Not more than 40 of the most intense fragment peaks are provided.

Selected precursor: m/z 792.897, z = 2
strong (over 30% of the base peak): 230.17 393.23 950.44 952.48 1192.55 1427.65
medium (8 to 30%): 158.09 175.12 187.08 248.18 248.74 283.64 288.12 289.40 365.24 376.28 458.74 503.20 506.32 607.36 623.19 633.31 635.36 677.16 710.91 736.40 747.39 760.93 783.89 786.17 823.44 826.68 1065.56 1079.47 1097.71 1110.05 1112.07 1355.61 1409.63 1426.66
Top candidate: [+229.1629]-YIETSELC[+57.0215]GGAR 99%
Formula: C64[13C]4H110N17[15N]O23S | Explained intensity: 62% | Backbone bonds with an ion: 8 of 11 | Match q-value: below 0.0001 | Observed mass: 1583.779 Da
Peak assignments: 158.09 [y(1)-17], 175.12 [y(1)], 230.17 [intact tag], 365.24 [a(1)], 393.23 [b(1)], 503.20 [y(5)-17], 506.32 [b(2)], 607.36 [a(3)], 633.31 [y(6)], 635.36 [b(3)], 736.40 [b(4)], 783.89 [p-18^2+], 823.44 [b(5)], 950.44 [y(9)], 952.48 [b(6)], 1065.56 [b(7)], 1079.47 [y(10)], 1192.55 [y(11)]

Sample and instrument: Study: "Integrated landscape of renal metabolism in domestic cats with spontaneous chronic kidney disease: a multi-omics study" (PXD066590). The sample analysed here came from Felis catus. The sample: material: kidney cortex. The protease used was trypsin. Source instrument: Orbitrap Fusion Lumos.